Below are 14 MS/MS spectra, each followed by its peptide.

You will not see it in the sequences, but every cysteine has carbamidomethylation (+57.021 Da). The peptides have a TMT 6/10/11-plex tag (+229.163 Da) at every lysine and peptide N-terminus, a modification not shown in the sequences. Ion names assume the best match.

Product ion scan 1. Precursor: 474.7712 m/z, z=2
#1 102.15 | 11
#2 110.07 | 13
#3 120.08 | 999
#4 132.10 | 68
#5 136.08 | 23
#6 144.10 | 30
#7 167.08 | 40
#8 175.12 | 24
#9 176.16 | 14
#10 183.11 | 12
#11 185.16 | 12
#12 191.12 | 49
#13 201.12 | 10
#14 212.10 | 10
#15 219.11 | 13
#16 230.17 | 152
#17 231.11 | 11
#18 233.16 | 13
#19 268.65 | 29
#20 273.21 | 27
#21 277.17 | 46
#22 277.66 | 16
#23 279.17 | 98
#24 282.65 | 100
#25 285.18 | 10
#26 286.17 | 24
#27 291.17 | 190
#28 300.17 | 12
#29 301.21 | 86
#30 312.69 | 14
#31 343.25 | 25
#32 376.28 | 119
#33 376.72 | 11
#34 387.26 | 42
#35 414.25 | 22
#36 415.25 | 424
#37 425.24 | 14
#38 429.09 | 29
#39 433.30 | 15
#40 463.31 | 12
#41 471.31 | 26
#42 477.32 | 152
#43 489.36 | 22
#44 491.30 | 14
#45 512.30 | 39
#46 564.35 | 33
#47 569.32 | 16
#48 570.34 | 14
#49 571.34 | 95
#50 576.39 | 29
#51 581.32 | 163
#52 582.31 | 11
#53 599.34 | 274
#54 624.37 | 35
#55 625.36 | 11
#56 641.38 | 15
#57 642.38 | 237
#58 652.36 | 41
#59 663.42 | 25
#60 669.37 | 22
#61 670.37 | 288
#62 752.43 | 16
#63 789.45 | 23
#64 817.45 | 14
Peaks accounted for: 120.08 = imm(F); 415.25 = b2; 670.37 = b5; 599.34 = b4; 642.38 = a5; 581.32 = b4-H2O; 230.17 = cleaved tag; 279.17 = y2; 571.34 = a4; 301.21 = b1; 132.10 = y1; 191.12 = internal AF-CO; 387.26 = a2; 652.36 = b5-H2O; 512.30 = b3; 273.21 = a1; 789.45 = a6; 817.45 = b6; 219.11 = internal AF; 582.31 = b4-NH3; 212.10 = internal NP
Top hit: ANPSAFL (prob. 0.99)

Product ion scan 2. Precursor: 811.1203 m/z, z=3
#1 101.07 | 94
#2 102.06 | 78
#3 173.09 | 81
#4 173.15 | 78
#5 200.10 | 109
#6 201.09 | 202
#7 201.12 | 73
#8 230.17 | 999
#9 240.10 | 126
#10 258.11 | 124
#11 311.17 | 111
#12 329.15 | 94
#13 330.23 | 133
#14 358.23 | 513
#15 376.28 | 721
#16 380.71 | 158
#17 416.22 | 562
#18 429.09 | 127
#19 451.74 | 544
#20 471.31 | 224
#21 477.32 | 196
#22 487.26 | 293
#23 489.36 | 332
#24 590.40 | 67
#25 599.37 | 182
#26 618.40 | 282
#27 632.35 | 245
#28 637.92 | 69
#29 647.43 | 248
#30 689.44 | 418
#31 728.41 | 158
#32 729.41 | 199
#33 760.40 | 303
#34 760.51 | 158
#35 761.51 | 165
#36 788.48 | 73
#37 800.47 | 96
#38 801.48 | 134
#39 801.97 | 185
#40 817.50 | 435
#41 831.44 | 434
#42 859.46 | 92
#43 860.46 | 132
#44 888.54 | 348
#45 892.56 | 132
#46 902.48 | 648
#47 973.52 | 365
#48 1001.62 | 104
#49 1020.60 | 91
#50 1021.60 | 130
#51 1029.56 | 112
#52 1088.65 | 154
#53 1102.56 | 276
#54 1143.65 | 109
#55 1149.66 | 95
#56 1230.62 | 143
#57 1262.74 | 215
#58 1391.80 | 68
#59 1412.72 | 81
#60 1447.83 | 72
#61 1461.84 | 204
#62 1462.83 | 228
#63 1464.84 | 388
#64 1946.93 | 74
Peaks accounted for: 230.17 = cleaved tag; 376.28 = y1; 902.48 = b7; 817.50 = y5; 831.44 = b6; 689.44 = y4; 973.52 = b8; 888.54 = y6; 489.36 = y2; 760.40 = b5; 618.40 = y3; 1102.56 = b9; 632.35 = b4; 1088.65 = y8; 1230.62 = b10; 1001.62 = y7; 800.47 = y5-NH3; 101.07 = imm(Q); 329.15 = internal AEQ; 1412.72 = b12-H2O; 102.06 = imm(E)
Top hit: VSTDQAAAEQLSLAQAELK (prob. 0.99)

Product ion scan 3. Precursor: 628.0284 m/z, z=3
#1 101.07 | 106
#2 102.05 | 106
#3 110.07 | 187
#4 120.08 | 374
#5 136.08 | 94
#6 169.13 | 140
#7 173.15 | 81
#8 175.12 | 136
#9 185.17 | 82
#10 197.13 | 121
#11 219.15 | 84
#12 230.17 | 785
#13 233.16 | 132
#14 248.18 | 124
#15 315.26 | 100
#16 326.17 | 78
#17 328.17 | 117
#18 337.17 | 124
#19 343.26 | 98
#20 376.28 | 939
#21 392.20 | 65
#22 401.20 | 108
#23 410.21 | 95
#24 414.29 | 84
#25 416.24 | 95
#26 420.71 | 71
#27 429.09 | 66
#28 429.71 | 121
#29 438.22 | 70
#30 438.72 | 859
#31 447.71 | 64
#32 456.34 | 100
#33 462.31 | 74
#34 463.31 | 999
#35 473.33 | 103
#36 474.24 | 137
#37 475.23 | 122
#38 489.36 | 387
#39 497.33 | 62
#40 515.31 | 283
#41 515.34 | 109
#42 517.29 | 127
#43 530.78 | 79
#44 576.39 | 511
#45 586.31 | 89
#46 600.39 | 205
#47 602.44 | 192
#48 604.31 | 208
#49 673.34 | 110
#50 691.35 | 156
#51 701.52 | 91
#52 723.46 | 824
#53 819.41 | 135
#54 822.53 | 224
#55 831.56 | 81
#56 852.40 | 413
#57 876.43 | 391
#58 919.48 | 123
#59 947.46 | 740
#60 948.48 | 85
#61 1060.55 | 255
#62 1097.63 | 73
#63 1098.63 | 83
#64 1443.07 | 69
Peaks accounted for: 463.31 = y2; 376.28 = y1; 723.46 = y4; 230.17 = cleaved tag; 947.46 = b8; 576.39 = y3; 876.43 = b7; 120.08 = imm(F); 1060.55 = b9; 822.53 = y5; 604.31 = b4; 691.35 = b5; 819.41 = b6; 517.29 = b3; 673.34 = b5-H2O; 101.07 = imm(Q); 416.24 = b2; 586.31 = b4-H2O
Top hit: ADTSSQGALVFLSK (prob. 0.99)

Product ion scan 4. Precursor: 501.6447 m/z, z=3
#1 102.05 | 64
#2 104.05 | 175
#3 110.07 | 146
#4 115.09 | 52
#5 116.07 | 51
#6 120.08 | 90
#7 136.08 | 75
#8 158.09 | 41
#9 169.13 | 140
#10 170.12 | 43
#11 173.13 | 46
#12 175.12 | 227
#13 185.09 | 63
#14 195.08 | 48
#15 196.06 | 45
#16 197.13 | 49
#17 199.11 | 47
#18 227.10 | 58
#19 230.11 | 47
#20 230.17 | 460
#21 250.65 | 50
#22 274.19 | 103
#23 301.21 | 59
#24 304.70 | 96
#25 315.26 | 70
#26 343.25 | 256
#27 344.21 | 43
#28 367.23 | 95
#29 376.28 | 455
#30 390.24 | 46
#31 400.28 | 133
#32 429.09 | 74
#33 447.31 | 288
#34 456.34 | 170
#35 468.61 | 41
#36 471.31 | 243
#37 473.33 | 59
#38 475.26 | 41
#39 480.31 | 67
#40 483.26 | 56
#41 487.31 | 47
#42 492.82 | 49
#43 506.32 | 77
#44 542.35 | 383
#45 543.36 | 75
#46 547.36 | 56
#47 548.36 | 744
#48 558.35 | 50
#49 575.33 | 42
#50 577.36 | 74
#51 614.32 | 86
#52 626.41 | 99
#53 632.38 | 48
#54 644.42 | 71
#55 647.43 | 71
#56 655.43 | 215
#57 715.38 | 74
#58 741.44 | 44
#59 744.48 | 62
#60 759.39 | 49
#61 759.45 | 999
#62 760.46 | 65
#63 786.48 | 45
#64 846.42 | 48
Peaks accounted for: 759.45 = b5; 548.36 = y3; 230.17 = cleaved tag; 376.28 = y1; 447.31 = y2; 343.25 = b1; 456.34 = b2; 169.13 = internal PV-CO; 626.41 = b4-H2O; 543.36 = b3; 644.42 = b4; 647.43 = y4; 315.26 = a1; 744.48 = y5; 197.13 = internal PV; 741.44 = b5-H2O
Top hit: LLSTDPVTAK (prob. 0.99)

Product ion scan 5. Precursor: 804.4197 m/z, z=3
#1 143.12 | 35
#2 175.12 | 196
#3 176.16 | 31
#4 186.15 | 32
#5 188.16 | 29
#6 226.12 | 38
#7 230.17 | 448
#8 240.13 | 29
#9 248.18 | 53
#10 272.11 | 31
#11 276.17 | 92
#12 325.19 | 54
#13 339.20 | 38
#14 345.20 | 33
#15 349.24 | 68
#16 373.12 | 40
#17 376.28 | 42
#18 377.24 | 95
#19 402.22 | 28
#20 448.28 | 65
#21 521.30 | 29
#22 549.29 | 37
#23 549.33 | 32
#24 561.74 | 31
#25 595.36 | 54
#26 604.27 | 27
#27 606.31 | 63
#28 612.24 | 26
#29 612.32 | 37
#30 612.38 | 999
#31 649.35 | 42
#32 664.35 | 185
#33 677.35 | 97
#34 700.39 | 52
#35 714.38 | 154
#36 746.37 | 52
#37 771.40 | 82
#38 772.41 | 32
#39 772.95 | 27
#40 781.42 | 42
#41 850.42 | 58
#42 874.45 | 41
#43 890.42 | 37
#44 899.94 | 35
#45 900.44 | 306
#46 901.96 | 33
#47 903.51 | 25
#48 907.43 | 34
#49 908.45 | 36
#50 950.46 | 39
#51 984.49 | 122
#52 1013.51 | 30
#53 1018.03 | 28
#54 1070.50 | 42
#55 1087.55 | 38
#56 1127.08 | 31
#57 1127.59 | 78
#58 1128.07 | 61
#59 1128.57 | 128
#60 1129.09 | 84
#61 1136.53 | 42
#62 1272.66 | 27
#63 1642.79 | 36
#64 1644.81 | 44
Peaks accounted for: 612.38 = y5; 230.17 = cleaved tag; 900.44 = b12 2+; 175.12 = y1; 664.35 = b4; 714.38 = b9 2+; 984.49 = y8; 377.24 = b1; 349.24 = a1; 448.28 = b2; 850.42 = b6; 595.36 = y5-NH3; 325.19 = internal PQV; 781.42 = y11 2+; 1070.50 = b8; 874.45 = y13 2+; 373.12 = internal PCD; 226.12 = internal PQ; 907.43 = b7; 549.33 = b3; 772.41 = y11-H2O 2+
Top hit: FATDGEGYKPCDPQVIR (prob. 0.99)

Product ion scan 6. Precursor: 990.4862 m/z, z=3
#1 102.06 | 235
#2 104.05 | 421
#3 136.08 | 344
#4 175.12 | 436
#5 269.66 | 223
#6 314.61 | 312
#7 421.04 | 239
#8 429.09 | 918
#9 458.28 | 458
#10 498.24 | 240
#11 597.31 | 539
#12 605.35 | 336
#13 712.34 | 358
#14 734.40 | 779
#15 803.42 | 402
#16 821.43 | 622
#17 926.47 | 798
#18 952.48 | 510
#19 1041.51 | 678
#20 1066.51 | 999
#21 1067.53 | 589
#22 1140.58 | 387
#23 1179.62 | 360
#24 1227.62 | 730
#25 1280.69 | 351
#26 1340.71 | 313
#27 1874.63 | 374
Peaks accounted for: 1066.51 = b7; 926.47 = y8; 734.40 = b4; 1227.62 = y11; 1041.51 = y9; 821.43 = b5; 597.31 = y5; 952.48 = b6; 458.28 = b2; 175.12 = y1; 104.05 = imm(M); 803.42 = b5-H2O; 1140.58 = y10; 1179.62 = b8; 712.34 = y6; 136.08 = imm(Y); 605.35 = b3; 1340.71 = y12; 498.24 = y4
Top hit: EVFESMNLTAYDLSVDTLDVHADR (prob. 0.99)

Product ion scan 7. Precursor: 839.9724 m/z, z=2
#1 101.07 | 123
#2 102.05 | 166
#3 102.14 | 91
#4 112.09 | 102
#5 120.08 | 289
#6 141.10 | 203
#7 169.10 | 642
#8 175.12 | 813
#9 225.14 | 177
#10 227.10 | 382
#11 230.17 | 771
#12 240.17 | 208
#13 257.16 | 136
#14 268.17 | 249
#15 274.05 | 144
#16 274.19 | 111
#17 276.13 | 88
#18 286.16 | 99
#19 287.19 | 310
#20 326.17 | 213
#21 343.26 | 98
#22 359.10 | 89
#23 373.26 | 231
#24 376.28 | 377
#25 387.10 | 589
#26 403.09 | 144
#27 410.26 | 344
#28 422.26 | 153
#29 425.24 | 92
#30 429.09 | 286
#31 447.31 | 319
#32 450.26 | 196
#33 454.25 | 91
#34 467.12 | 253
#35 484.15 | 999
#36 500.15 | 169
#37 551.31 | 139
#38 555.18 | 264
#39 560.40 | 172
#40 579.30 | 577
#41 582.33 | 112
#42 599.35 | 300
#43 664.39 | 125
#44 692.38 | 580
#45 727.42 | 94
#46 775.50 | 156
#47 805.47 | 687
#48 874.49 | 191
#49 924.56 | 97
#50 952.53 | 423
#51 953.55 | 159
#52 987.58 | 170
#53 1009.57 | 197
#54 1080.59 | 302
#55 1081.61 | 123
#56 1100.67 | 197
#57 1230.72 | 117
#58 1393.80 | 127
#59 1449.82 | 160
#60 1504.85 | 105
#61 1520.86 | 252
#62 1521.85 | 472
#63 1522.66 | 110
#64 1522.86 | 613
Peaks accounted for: 175.12 = y1; 230.17 = cleaved tag; 805.47 = b5; 692.38 = b4; 579.30 = b3; 952.53 = b6; 287.19 = b1; 1080.59 = b7; 599.35 = y5; 120.08 = imm(F); 373.26 = y3; 326.17 = internal PEV; 450.26 = b2; 102.05 = imm(E); 422.26 = a2; 551.31 = a3; 257.16 = y2-NH3; 101.07 = imm(Q); 582.33 = y5-NH3; 274.19 = y2; 112.09 = imm(R-NH3); 727.42 = y6; 425.24 = internal PEVV
Top hit: GYELLFQPEVVR (prob. 0.99)

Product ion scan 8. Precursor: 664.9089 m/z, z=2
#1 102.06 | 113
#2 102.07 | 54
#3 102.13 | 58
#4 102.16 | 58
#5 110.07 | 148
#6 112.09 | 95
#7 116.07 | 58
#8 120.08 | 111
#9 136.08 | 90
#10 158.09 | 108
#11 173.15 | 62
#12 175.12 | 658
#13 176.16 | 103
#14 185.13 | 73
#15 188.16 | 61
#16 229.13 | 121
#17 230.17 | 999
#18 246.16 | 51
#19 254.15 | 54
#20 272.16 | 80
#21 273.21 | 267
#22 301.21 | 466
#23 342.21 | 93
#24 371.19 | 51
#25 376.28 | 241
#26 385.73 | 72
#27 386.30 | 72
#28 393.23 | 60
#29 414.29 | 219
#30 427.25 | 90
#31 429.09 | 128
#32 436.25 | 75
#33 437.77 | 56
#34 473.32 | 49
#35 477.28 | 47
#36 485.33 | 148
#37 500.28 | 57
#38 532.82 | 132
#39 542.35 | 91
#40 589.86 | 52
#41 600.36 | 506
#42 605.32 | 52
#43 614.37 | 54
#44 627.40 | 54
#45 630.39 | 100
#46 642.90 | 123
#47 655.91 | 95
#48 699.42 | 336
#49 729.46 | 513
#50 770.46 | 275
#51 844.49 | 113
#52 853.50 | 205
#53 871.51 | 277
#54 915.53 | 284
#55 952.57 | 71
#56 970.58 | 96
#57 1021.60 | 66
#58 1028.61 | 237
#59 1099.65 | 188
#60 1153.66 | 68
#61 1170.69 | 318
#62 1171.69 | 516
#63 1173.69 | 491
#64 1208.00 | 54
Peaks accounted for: 230.17 = cleaved tag; 175.12 = y1; 729.46 = y7; 600.36 = b4; 301.21 = b1; 699.42 = b5; 915.53 = y9; 871.51 = b7; 770.46 = b6; 273.21 = a1; 1028.61 = y10; 414.29 = b2; 853.50 = b7-H2O; 485.33 = b3; 229.13 = y2-NH3; 844.49 = y8; 158.09 = y1-NH3; 630.39 = y6; 970.58 = b8; 655.91 = p-H2O 2+; 112.09 = imm(R-NH3); 342.21 = y3-NH3; 272.16 = internal VAT; 185.13 = internal LA; 386.30 = a2; 952.57 = b8-H2O; 254.15 = internal VAT-H2O; 246.16 = y2
Top hit: ALADVATVLAR (prob. 0.99)

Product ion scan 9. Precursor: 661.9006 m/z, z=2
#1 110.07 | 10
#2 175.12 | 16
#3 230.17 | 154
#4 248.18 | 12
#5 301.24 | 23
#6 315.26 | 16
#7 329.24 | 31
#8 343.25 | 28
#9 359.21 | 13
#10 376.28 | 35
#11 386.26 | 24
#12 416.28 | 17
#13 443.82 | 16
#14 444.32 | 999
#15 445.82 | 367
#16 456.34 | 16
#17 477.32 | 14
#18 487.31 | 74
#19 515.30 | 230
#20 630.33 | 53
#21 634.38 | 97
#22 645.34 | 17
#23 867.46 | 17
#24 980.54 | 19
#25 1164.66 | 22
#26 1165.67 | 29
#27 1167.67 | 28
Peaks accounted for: 230.17 = cleaved tag; 376.28 = y1; 343.25 = b1; 980.54 = y7; 867.46 = y6; 456.34 = b2; 315.26 = a1; 477.32 = y2
Top hit: LLSSSETK (prob. 0.90)

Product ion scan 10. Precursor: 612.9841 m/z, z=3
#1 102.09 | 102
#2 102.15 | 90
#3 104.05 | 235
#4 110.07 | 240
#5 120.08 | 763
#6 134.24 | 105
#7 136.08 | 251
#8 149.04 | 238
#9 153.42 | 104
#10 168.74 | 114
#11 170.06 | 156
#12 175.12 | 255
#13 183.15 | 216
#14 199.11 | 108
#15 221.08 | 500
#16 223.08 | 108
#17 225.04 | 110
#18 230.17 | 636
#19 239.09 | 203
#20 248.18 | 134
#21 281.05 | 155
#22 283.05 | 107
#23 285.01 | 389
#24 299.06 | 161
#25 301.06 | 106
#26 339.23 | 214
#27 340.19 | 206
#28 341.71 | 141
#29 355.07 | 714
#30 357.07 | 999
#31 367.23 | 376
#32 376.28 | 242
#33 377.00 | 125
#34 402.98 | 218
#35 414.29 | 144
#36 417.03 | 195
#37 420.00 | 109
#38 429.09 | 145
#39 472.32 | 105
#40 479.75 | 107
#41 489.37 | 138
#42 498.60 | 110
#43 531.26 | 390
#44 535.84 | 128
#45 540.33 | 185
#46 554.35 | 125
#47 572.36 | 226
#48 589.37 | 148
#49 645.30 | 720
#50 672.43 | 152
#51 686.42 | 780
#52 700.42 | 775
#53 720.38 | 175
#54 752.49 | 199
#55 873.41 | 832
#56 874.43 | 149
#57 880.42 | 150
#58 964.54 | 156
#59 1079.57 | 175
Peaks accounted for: 873.41 = b6; 686.42 = y6; 120.08 = imm(F); 645.30 = b4; 230.17 = cleaved tag; 531.26 = b3; 175.12 = y1; 104.05 = imm(M); 589.37 = y5
Top hit: GEDNIDFMPTILSR (prob. 0.99)

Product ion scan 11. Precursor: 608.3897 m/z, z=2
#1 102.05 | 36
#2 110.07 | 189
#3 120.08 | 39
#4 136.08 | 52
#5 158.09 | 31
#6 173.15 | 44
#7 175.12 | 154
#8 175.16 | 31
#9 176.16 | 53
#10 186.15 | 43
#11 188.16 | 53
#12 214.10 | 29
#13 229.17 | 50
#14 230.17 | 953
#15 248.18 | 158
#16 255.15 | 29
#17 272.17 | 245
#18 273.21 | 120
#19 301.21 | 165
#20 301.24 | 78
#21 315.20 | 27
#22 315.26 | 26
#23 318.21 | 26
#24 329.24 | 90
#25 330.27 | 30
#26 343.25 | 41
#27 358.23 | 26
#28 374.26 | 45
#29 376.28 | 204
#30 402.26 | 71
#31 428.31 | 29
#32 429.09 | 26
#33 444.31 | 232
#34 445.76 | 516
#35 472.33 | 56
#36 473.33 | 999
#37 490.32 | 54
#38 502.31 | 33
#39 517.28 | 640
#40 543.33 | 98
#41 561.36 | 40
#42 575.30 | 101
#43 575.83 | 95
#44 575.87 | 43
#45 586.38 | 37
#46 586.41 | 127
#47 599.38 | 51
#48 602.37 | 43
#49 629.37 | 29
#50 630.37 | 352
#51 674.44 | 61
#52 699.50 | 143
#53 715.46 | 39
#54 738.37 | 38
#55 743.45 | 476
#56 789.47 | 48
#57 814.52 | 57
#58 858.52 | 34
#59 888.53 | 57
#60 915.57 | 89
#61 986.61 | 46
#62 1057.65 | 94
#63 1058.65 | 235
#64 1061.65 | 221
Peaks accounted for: 473.33 = y2; 230.17 = cleaved tag; 517.28 = b3; 743.45 = b5; 630.37 = b4; 376.28 = y1; 301.21 = b1; 699.50 = y4; 586.41 = y3; 273.21 = a1; 915.57 = y6; 402.26 = b2; 814.52 = y5; 599.38 = p-H2O 2+; 374.26 = a2; 602.37 = a4; 715.46 = a5
Top hit: ATDILPK (prob. 0.99)

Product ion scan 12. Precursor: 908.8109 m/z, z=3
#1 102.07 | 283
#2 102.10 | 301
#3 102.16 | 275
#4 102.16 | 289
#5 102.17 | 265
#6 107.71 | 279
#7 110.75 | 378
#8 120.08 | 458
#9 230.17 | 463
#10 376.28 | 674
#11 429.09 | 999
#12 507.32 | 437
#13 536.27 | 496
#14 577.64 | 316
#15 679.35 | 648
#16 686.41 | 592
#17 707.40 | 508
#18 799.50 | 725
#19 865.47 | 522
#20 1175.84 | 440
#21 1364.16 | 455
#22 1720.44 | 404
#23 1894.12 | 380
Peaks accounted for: 799.50 = b6; 376.28 = y1; 686.41 = b5; 865.47 = y6; 707.40 = y4; 120.08 = imm(F); 507.32 = y2
Top hit: GQATVLEEDQGLFEISAAEMK (prob. 0.90)

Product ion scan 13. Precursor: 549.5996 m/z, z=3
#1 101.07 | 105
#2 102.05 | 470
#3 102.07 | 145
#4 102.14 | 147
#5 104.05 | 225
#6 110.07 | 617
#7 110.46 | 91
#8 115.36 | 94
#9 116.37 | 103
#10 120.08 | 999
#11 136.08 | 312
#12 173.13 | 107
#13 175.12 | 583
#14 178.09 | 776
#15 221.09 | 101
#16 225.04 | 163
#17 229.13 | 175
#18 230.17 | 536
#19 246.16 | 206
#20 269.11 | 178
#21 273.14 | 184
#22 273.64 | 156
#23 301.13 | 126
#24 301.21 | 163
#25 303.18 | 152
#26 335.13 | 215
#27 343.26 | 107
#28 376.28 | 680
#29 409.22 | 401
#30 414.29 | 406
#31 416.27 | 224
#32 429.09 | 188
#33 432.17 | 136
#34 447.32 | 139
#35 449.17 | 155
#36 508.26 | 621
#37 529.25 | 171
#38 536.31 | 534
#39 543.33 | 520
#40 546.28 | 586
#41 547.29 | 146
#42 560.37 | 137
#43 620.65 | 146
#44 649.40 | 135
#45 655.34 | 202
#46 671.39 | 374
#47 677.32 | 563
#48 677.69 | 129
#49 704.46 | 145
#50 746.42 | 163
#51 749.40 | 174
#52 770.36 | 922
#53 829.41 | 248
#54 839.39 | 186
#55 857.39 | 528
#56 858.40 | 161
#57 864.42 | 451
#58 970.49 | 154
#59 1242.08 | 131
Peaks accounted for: 120.08 = imm(F); 770.36 = b4; 508.26 = b2; 110.07 = imm(H); 546.28 = y4; 175.12 = y1; 677.32 = y5; 230.17 = cleaved tag; 857.39 = b5; 409.22 = y3; 136.08 = imm(Y); 104.05 = imm(M); 246.16 = y2; 273.14 = internal HY-CO; 269.11 = internal MH; 229.13 = y2-NH3; 529.25 = y4-NH3; 273.64 = y4 2+; 432.17 = internal MHY; 301.13 = internal HY
Top hit: YDFDSIMHYAR (prob. 0.99)

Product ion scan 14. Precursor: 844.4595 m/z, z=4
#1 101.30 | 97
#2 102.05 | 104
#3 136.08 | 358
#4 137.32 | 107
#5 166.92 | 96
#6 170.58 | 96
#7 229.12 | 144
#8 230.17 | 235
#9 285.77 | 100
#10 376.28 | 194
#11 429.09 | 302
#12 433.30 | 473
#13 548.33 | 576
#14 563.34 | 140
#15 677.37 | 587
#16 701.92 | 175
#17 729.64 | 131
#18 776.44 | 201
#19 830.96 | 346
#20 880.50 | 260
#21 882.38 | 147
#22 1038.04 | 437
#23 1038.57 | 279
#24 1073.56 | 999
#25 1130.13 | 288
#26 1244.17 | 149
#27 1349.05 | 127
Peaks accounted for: 1073.56 = b16 2+; 433.30 = y2; 1038.04 = b15 2+; 830.96 = b11 2+; 1130.13 = b17 2+; 880.50 = b12 2+; 230.17 = cleaved tag; 376.28 = y1; 701.92 = b9 2+; 1244.17 = b19 2+; 229.12 = internal EV; 102.05 = imm(E)
Top hit: NGFEPASLKEEVGEEAIVELVENGK (prob. 0.90)

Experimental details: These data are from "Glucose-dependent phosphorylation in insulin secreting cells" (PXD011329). Organism(s): Rattus norvegicus. Proteolysis: trypsin. Spectra from LTQ Orbitrap Elite.